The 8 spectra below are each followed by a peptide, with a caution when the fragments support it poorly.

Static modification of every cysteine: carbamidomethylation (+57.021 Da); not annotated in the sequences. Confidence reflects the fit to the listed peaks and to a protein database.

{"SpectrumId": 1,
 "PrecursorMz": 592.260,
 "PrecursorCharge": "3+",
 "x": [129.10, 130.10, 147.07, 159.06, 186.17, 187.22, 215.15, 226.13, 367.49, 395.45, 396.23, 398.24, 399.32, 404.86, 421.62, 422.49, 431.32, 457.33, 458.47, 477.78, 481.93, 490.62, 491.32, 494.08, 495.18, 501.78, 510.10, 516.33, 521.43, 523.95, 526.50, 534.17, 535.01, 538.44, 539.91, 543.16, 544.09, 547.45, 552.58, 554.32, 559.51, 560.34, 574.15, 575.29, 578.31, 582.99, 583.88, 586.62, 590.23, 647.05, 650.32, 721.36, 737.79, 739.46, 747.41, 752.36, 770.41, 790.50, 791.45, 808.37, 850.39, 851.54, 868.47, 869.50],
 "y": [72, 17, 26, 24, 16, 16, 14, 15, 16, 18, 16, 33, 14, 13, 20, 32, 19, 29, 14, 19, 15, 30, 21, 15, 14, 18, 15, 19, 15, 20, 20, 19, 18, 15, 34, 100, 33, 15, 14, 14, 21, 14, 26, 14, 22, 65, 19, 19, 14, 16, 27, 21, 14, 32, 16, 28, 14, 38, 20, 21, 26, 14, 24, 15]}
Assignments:
- y1+, 147.07
- y4+, 398.24
- y7+, 739.46
- y8+, 868.47
- b7+, 650.32
- b8+, 721.36
- b9+, 808.37
- b9++, 404.86
- b15++, 737.79
- y1-H2O+, 129.10
- y8-H3PO4+, 770.41
- y8-H2O+, 850.39
- prec-H2O+++, 586.62
- y8-H2O+ 13C, 851.54
Leading candidate: AHSPAEGASVESSS[Phospho]PGPK
Match confidence: 0.85
Other contenders: AHSPAEGASVESS[Phospho]SPGPK 0.15

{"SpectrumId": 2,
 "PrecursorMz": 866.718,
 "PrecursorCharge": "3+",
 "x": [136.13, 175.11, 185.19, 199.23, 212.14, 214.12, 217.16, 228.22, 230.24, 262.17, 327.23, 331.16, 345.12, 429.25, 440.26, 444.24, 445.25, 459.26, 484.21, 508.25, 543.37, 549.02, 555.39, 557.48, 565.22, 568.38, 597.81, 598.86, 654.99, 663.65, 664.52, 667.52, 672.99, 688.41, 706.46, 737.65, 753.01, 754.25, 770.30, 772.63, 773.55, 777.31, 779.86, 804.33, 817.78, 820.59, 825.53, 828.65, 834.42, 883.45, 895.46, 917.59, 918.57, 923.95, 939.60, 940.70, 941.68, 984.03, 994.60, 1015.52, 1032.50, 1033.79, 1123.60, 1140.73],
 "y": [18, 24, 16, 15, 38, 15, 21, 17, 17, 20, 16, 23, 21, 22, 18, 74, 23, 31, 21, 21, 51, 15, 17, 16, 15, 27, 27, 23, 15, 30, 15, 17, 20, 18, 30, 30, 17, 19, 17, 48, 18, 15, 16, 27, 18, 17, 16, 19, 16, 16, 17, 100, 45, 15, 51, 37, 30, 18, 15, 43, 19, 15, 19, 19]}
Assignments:
- y1+, 175.11
- y2+, 262.17
- y3+, 429.25
- y6+, 804.33
- y8+, 1015.52
- y8++, 508.25
- y12++, 737.65
- b2+, 217.16
- b4+, 444.24
- b7+, 770.30
- b8+, 883.45
- y3-H3PO4+, 331.16
- y5-H3PO4+, 543.37
- y6-H3PO4+, 706.46
- y8-H3PO4+, 917.59
- y8-H3PO4++, 459.26
- y9-H3PO4+, 1032.50
- y12-H3PO4++, 688.41
- prec-H3PO4+++, 834.42
- imm Y, 136.13
- b4+ 13C, 445.25
- y8-H3PO4+ 13C, 918.57
Leading candidate: TDLNPDNLQGGDDLDPNYVLS[Phospho]SR
Match confidence: 0.90
Other contenders: TDLNPDNLQGGDDLDPNYVLSS[Phospho]R 0.10

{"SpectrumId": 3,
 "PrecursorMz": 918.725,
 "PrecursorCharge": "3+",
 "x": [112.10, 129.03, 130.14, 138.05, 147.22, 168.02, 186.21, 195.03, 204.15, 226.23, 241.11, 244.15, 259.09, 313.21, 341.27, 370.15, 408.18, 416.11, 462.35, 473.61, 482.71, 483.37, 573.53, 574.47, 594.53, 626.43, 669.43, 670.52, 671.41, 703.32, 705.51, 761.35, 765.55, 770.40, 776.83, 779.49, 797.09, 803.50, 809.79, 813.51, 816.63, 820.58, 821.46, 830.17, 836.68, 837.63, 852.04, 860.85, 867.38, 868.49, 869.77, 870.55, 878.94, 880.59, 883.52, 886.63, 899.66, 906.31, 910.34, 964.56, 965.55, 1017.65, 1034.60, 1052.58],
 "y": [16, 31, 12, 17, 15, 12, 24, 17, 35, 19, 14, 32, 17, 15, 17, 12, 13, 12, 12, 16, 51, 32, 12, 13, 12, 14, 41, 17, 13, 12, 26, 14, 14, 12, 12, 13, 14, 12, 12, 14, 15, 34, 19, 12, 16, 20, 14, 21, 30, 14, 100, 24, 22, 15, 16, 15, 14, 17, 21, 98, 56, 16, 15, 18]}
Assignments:
- y1+, 147.22
- y5+, 669.43
- y6+, 770.40
- y7+, 867.38
- y8+, 964.56
- y8++, 482.71
- y15++, 852.04
- b2+, 244.15
- b9+, 1052.58
- b13++, 765.55
- b2-H2O+, 226.23
- b15-H3PO4++, 803.50
- b3-H3PO4+ or b6-H3PO4++, 313.21
- y5+ 13C, 670.52
- y7+ 13C, 868.49
- y8+ 13C, 965.55
Leading candidate: SRS[Phospho]PSQNSQQSFDSSSPPTPQCHK
Match confidence: 0.85
Other contenders: S[Phospho]RSPSQNSQQSFDSSSPPTPQCHK 0.10; SRSPS[Phospho]QNSQQSFDSSSPPTPQCHK 0.05

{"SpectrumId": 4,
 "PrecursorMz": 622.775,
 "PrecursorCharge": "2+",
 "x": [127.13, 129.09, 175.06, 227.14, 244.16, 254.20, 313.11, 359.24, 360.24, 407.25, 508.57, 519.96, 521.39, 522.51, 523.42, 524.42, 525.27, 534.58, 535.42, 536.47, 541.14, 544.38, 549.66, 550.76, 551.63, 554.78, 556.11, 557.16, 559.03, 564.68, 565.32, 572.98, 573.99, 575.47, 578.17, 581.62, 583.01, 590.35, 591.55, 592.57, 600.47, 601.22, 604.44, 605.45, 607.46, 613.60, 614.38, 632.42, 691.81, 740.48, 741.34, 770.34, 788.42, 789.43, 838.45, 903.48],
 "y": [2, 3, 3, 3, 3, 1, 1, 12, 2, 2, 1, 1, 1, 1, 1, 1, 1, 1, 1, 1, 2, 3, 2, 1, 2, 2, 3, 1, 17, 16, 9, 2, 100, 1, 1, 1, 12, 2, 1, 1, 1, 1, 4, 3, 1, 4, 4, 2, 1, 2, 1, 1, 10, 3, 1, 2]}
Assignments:
- y1+, 175.06
- y3+, 359.24
- y7-H3PO4+, 740.48
- y8-H3PO4+, 903.48
- b2-NH3+, 227.14
- b5-H2O+, 614.38
- b7-H3PO4+, 788.42
- a5+, 604.44
- prec-H3PO4++, 573.99
- y3+ 13C, 360.24
- b7-H3PO4+ 13C, 789.43
Leading candidate: SRYPQSS[Phospho]PSR
Match confidence: 0.95
Other contenders: SRYPQS[Phospho]SPSR 0.05

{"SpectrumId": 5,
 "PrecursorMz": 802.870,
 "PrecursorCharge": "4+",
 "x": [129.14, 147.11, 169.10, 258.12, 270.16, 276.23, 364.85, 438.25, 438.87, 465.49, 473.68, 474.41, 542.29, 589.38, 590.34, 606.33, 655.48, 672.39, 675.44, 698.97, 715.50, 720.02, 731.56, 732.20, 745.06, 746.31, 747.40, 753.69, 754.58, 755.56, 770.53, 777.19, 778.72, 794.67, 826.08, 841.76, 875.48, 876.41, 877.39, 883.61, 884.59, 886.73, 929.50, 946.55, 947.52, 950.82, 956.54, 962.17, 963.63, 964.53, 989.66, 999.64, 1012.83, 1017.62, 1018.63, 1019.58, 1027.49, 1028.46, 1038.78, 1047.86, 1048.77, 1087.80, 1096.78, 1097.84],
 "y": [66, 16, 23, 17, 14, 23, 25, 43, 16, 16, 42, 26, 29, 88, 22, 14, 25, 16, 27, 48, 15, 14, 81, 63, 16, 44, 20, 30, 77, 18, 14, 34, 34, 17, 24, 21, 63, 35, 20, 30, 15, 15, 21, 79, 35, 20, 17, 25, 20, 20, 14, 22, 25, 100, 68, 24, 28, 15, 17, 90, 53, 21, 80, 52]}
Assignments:
- y1+, 147.11
- y2+, 276.23
- y5+, 589.38
- y6+, 770.53
- y8+, 956.54
- y9+, 1027.49
- y12++, 655.48
- y13++, 720.02
- y15++, 826.08
- y18++, 962.17
- y19++, 1012.83
- y21++, 1096.78
- y21+++, 731.56
- b7+, 675.44
- b9+, 875.48
- b9++, 438.25
- b10+, 946.55
- b11+, 1017.62
- b20++, 950.82
- y1-H2O+, 129.14
- y19-H3PO4++, 963.63
- y6-H3PO4+ or b15++, 672.39
- b8+ or y23-H3PO4+++, 746.31
- y9-H3PO4+ or b10-NH3+, 929.50
- y20++ or y21-H3PO4++, 1047.86
- prec-H3PO4++++, 778.72
- y5+ 13C, 590.34
- b9+ 13C, 876.41
- b10+ 13C, 947.52
- b11+ 13C, 1018.63
- y9+ 13C, 1028.46
Leading candidate: KGEGTTTAEAAPATGSKPDEPGKAGET[Phospho]PSEEK
Match confidence: 0.90
Other contenders: none

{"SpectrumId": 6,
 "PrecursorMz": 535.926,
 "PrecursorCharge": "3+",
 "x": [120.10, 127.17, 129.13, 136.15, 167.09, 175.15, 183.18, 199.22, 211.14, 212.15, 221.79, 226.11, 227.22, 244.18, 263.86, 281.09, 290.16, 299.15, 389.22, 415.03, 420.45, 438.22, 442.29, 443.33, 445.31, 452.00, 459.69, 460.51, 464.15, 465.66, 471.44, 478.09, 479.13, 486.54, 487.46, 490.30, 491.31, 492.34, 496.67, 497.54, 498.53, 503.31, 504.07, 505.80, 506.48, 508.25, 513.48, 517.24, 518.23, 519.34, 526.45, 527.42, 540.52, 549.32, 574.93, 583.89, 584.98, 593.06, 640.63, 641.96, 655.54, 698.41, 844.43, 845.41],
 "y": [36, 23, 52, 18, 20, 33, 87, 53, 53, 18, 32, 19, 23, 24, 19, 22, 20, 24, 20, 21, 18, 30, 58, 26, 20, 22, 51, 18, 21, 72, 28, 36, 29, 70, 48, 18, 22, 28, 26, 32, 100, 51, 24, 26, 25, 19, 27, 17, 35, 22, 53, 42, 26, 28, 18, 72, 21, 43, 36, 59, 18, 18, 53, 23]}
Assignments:
- y1+, 175.15
- y2+, 290.16
- y3+, 389.22
- y4+, 526.45
- y4++, 263.86
- y7+++, 281.09
- y8++, 471.44
- y11++, 641.96
- y12++, 698.41
- b2+, 211.14
- y4-H2O+, 508.25
- y9-H3PO4++, 505.80
- y10-H3PO4++, 549.32
- y11-H3PO4++, 593.06
- a2+, 183.18
- b5+ or y13+++, 498.53
- prec-H3PO4+++, 503.31
Leading candidate: LPISSS[Phospho]TSNLHVDR
Match confidence: 0.45
Other contenders: LPISSSTS[Phospho]NLHVDR 0.30; LPISSST[Phospho]SNLHVDR 0.15; LPISS[Phospho]STSNLHVDR 0.10

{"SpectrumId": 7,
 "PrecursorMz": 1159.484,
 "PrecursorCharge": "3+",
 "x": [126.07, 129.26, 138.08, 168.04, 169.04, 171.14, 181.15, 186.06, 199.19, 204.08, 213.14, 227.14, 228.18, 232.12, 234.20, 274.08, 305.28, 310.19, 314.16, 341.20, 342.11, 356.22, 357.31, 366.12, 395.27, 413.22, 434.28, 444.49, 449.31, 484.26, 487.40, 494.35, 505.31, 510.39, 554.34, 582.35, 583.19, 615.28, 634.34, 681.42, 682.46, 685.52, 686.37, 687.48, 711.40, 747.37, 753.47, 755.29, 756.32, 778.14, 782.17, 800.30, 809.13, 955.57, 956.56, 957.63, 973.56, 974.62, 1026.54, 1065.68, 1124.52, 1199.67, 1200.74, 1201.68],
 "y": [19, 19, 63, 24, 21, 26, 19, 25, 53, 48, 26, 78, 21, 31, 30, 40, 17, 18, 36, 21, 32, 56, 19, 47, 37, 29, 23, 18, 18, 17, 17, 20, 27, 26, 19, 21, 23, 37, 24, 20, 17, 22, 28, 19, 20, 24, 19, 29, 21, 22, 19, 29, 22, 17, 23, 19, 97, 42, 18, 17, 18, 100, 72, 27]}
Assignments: no ion series assigned
Leading candidate: no confident match

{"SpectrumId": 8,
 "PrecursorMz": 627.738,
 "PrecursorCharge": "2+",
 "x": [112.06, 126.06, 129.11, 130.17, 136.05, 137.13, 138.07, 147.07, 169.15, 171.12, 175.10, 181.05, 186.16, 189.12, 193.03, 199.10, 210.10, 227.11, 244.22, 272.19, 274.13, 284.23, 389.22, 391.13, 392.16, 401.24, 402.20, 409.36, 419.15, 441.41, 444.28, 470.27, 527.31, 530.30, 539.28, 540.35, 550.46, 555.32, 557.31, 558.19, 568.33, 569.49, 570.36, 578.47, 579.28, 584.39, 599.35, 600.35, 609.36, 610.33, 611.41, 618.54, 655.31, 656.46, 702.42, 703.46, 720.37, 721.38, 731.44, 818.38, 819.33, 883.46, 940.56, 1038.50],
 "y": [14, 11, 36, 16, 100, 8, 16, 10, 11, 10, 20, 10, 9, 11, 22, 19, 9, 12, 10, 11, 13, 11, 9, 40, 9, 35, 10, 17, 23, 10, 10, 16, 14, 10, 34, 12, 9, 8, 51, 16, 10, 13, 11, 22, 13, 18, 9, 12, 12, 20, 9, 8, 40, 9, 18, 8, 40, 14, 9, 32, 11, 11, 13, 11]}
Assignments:
- y1+, 175.10
- y3+, 401.24
- y4+, 568.33
- y5+, 655.31
- y6+, 818.38
- y8+, 1038.50
- b3+, 274.13
- b5+, 600.35
- y4-H3PO4+, 470.27
- y5-H3PO4+, 557.31
- y6-H3PO4+, 720.37
- y7-H3PO4+, 883.46
- y8-H3PO4+, 940.56
- b2-H2O+, 199.10
- b4-H2O+, 419.15
- a2+, 189.12
- imm Y, 136.05
- y3+ 13C, 402.20
- y5-H3PO4+ 13C, 558.19
- y5+ 13C, 656.46
- y6-H3PO4+ 13C, 721.38
- y6+ 13C, 819.33
Leading candidate: ESGYYSS[Phospho]PER
Match confidence: 0.99
Other contenders: none

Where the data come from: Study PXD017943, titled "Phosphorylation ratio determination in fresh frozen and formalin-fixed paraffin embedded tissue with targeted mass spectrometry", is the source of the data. Material from Homo sapiens was analysed. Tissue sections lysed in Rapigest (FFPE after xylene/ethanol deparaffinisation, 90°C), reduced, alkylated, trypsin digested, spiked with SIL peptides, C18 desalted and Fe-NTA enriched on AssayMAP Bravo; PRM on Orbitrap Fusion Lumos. For these measurements the instrument was Orbitrap Fusion Lumos. Expect fragment mass errors of up to 0.5 m/z.